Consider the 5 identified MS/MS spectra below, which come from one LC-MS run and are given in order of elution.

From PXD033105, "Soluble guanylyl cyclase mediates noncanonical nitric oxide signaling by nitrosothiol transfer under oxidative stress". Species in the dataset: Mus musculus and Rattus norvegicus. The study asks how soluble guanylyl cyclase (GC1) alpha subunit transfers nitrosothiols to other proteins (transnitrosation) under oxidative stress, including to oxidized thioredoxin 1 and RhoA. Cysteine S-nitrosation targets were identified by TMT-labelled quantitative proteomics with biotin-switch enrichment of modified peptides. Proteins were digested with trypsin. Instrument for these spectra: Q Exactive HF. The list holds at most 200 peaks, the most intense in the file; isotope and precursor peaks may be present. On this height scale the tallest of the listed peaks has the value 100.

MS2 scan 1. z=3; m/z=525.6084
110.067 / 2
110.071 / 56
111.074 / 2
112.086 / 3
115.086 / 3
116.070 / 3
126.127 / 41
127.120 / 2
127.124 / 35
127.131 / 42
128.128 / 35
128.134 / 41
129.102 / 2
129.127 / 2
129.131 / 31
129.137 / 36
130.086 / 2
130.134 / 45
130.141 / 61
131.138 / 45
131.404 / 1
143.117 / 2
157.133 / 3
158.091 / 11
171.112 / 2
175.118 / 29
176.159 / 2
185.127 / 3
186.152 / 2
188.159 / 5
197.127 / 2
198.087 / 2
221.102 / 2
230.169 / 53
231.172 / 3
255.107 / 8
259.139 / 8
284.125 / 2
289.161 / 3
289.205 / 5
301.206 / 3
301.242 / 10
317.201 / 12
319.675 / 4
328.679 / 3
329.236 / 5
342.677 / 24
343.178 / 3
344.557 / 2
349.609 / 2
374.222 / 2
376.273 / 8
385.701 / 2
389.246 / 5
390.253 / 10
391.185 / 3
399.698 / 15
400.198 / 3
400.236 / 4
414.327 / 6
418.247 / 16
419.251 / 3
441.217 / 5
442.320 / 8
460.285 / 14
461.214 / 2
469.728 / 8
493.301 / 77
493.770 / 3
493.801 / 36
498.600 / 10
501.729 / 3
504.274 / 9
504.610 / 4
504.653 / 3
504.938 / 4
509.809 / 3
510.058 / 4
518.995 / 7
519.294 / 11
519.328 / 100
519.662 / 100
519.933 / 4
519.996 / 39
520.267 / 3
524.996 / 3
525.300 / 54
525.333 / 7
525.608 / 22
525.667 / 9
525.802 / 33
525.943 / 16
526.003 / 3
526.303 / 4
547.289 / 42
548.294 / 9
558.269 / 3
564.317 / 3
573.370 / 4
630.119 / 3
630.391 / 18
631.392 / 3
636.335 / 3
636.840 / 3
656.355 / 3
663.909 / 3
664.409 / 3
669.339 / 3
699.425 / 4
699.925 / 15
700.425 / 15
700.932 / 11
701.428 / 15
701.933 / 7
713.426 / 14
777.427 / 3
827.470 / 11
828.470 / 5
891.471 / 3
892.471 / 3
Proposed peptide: [TMT6plex]-STEHNM[Oxidation]GLALTR
Posterior probability: 99%
Calculated monoisotopic mass: 1573.8085 Da | Intensity explained: 55%
Marked peaks:
H immonium: 110.07
H immonium iso1: 111.07
R-NH3 immonium: 112.09
reporter ion: 126.13
reporter ion: 127.12
reporter ion: 127.12
reporter ion: 127.13
reporter ion: 128.13
reporter ion: 128.13
reporter ion: 129.13
reporter ion: 129.13
reporter ion: 129.14
reporter ion: 130.13
reporter ion: 130.14
reporter ion: 131.14
y1-NH3: 158.09
y1: 175.12
cleaved tag: 230.17
cleaved tag iso1: 231.17
y2-NH3: 259.14
a1: 289.21
b1: 317.20
b4^2: 342.68
b4^2 iso1: 343.18
y3: 389.25
a2: 390.25
b5-NH3^2: 391.19
b5^2: 399.70
b5^2 iso1: 400.20
b2-H2O: 400.24
b2: 418.25
b2 iso1: 419.25
y4: 460.29
b7^2: 501.73
prec-CH4SO^3: 504.27
prec-CH4SO^3 iso1: 504.61
a3: 519.29
prec-NH3^3: 519.93
prec-NH3^3 iso1: 520.27
prec^3: 525.61
prec^3 iso1: 525.94
b3: 547.29
b3 iso1: 548.29
b8^2: 558.27
y5: 573.37
y6: 630.39
y6 iso1: 631.39
y7-CH4SO: 713.43
y7: 777.43
y8-CH4SO: 827.47
y8-CH4SO iso1: 828.47
y8: 891.47
y8 iso1: 892.47

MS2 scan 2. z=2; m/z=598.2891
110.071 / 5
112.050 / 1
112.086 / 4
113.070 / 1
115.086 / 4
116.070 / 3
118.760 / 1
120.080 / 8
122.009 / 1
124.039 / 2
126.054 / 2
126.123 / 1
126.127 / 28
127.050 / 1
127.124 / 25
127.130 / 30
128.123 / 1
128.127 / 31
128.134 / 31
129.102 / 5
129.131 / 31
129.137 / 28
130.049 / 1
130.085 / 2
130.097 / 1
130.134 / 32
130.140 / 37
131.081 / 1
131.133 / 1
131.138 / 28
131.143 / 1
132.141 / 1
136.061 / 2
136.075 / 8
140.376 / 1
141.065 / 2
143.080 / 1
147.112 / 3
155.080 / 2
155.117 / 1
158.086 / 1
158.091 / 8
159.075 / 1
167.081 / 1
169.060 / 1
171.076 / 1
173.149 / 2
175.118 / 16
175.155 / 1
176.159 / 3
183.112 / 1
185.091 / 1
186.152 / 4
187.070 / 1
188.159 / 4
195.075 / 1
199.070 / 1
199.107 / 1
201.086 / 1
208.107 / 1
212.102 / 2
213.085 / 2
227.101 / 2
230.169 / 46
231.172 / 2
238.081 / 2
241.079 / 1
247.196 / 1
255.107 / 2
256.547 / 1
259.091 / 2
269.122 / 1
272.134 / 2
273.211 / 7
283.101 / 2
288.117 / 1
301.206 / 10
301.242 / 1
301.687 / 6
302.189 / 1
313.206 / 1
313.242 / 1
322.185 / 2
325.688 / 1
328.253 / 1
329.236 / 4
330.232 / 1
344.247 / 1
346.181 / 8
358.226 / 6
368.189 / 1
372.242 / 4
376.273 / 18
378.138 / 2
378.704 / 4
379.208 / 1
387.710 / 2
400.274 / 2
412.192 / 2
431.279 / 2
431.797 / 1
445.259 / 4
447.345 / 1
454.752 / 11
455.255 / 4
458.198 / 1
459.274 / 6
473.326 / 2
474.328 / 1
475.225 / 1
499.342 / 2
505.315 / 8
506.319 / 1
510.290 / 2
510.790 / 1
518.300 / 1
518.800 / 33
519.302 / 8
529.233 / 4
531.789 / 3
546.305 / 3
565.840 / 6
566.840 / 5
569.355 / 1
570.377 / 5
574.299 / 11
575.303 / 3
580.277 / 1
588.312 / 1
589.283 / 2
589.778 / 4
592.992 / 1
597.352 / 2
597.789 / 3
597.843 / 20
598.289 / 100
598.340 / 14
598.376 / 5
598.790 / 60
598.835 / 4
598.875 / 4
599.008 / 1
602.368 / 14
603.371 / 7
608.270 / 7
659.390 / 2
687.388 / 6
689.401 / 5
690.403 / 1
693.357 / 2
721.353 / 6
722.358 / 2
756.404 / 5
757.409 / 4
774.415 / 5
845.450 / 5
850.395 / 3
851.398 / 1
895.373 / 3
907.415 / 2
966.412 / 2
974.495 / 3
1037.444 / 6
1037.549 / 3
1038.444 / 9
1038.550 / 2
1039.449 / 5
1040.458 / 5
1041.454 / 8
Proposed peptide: [TMT6plex]-AASC[Methylthio]LEGNR
Posterior probability: 99%
Calculated monoisotopic mass: 1194.5688 Da | Intensity explained: 59%
Marked peaks:
R-NH3 immonium: 112.09
reporter ion: 126.12
reporter ion: 126.13
reporter ion: 127.12
reporter ion: 127.13
reporter ion: 128.12
reporter ion: 128.13
reporter ion: 128.13
reporter ion: 129.13
reporter ion: 129.14
reporter ion: 130.13
reporter ion: 130.14
reporter ion: 131.13
reporter ion: 131.14
reporter ion: 131.14
reporter ion iso1: 132.14
y1-NH3: 158.09
y1: 175.12
cleaved tag: 230.17
cleaved tag iso1: 231.17
y2-NH3: 272.13
a1: 273.21
b1: 301.21
a2: 344.25
y3: 346.18
b2: 372.24
a3: 431.28
y4-NH3: 458.20
b3: 459.27
y4: 475.23
a4: 580.28
y5: 588.31
prec-H2O^2: 589.28
prec-NH3^2: 589.78
prec^2: 598.29
prec^2 iso1: 598.79
b4: 608.27
a5: 693.36
b5: 721.35
b5 iso1: 722.36
b6: 850.40
b6 iso1: 851.40
y8: 895.37
b7: 907.42

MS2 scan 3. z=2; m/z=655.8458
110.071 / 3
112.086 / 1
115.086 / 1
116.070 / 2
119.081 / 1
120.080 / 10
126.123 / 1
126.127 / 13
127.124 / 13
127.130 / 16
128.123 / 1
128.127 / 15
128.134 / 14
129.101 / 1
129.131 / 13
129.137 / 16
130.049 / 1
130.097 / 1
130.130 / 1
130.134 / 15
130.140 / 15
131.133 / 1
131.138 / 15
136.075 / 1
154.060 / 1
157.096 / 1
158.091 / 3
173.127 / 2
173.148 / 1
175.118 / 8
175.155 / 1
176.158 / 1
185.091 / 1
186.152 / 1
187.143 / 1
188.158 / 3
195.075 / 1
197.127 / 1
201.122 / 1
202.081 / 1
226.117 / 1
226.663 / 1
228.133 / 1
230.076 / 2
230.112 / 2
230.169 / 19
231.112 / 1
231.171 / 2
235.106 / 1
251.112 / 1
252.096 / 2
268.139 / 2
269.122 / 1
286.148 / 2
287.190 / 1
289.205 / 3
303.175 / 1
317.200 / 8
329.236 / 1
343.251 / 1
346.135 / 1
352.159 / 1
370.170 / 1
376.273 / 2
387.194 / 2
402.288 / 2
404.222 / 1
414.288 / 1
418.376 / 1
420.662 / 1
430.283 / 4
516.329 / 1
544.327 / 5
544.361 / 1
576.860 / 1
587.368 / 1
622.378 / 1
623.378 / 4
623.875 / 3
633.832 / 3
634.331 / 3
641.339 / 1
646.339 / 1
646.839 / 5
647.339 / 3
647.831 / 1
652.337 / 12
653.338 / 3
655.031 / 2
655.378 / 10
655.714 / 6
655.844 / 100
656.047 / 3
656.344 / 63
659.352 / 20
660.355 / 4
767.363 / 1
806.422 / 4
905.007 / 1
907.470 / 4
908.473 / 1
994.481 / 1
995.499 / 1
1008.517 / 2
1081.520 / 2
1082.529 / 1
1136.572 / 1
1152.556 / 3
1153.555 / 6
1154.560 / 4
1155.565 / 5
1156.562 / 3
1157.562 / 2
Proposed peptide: [TMT6plex]-SLNDFTTQR
Posterior probability: 99%
Calculated monoisotopic mass: 1309.6829 Da | Intensity explained: 81%
Marked peaks:
R-NH3 immonium: 112.09
F immonium: 120.08
reporter ion: 126.12
reporter ion: 126.13
reporter ion: 127.12
reporter ion: 127.13
reporter ion: 128.12
reporter ion: 128.13
reporter ion: 128.13
reporter ion: 129.13
reporter ion: 129.14
reporter ion: 130.13
reporter ion: 130.13
reporter ion: 130.14
reporter ion: 131.13
reporter ion: 131.14
y1-NH3: 158.09
y1: 175.12
internal ND-CO: 202.08
internal LN: 228.13
internal ND: 230.08
internal TQ: 230.11
cleaved tag: 230.17
cleaved tag iso1: 231.17
y2-NH3: 286.15
a1: 289.21
y2: 303.18
b1: 317.20
y3-NH3: 387.19
a2: 402.29
y3: 404.22
b2: 430.28
a3: 516.33
b3: 544.33
b4-H2O: 641.34
prec-H2O^2: 646.84
prec-H2O^2 iso1: 647.34
y5: 652.34
y5 iso1: 653.34
prec^2: 655.84
prec^2 iso1: 656.34
b4: 659.35
b4 iso1: 660.36
y6: 767.36
b5: 806.42
b6: 907.47
b6 iso1: 908.47
y8: 994.48
b7: 1008.52
b8: 1136.57

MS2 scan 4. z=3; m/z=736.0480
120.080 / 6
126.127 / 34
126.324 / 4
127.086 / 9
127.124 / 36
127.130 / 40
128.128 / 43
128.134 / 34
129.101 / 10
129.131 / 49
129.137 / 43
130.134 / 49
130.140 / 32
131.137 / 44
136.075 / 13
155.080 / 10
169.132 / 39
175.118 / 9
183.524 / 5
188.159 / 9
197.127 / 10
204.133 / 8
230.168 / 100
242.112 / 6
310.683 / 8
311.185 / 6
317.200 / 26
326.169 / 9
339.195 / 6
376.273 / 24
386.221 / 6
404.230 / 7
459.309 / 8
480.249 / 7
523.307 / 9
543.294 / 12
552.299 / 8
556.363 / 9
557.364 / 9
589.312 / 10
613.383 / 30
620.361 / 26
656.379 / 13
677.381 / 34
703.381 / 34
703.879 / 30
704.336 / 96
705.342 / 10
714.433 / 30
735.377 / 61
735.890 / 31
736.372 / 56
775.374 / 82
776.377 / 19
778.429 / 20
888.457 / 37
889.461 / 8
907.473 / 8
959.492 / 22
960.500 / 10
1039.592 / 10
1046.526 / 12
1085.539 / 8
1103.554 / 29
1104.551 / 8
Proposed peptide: [TMT6plex]-SSQGDALASGPVETGPM[Oxidation]K[TMT6plex]
Posterior probability: 99%
Calculated monoisotopic mass: 2205.1353 Da | Intensity explained: 80%
Marked peaks:
reporter ion: 126.13
internal GP-CO: 127.09
reporter ion: 127.12
reporter ion: 127.13
reporter ion: 128.13
reporter ion: 128.13
reporter ion: 129.13
reporter ion: 129.14
reporter ion: 130.13
reporter ion: 130.14
reporter ion: 131.14
internal GP: 155.08
internal PV-CO: 169.13
internal PV: 197.13
cleaved tag: 230.17
internal SGP: 242.11
y3^2: 310.68
y3^2 iso1: 311.19
b1: 317.20
internal PVE: 326.17
y4^2: 339.20
y1: 376.27
b2-H2O: 386.22
b2: 404.23
y2-CH4SO: 459.31
y2: 523.31
y8-H2O^2: 543.29
y8^2: 552.30
y3-CH4SO: 556.36
b4: 589.31
y4-CH4SO: 613.38
y3: 620.36
y4: 677.38
b5: 704.34
b5 iso1: 705.34
y5-CH4SO: 714.43
b6: 775.37
b6 iso1: 776.38
y5: 778.43
b7: 888.46
b7 iso1: 889.46
y6: 907.47
b8: 959.49
b8 iso1: 960.50
y8-CH4SO: 1039.59
b9: 1046.53
b10-H2O: 1085.54
b10: 1103.55
b10 iso1: 1104.55

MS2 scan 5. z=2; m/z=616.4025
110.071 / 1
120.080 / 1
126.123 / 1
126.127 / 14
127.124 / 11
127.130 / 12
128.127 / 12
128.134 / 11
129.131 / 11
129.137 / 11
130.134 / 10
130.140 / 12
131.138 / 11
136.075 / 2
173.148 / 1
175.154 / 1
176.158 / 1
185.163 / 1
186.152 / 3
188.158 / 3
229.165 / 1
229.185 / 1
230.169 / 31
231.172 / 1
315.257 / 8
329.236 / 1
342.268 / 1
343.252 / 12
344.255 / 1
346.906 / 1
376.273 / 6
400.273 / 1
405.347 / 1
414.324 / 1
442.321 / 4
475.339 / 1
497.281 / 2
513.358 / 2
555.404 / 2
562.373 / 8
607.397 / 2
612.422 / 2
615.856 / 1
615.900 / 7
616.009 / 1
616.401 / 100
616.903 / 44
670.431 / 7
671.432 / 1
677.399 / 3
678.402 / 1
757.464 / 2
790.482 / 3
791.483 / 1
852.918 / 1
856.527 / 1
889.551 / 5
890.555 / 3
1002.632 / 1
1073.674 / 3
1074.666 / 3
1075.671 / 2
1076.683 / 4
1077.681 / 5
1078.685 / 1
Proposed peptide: [TMT6plex]-IVLDSVK[TMT6plex]
Posterior probability: 99%
Calculated monoisotopic mass: 1230.7953 Da | Intensity explained: 88%
Marked peaks:
reporter ion: 126.12
reporter ion: 126.13
reporter ion: 127.12
reporter ion: 127.13
reporter ion: 128.13
reporter ion: 128.13
reporter ion: 129.13
reporter ion: 129.14
reporter ion: 130.13
reporter ion: 130.14
reporter ion: 131.14
cleaved tag: 230.17
cleaved tag iso1: 231.17
a1: 315.26
b1: 343.25
b1 iso1: 344.26
y1: 376.27
a2: 414.32
b2: 442.32
y2: 475.34
b3: 555.40
y3: 562.37
prec-H2O^2: 607.40
prec^2: 616.40
prec^2 iso1: 616.90
b4: 670.43
b4 iso1: 671.43
y4: 677.40
y4 iso1: 678.40
b5: 757.46
y5: 790.48
y5 iso1: 791.48
b6: 856.53
y6: 889.55
y6 iso1: 890.56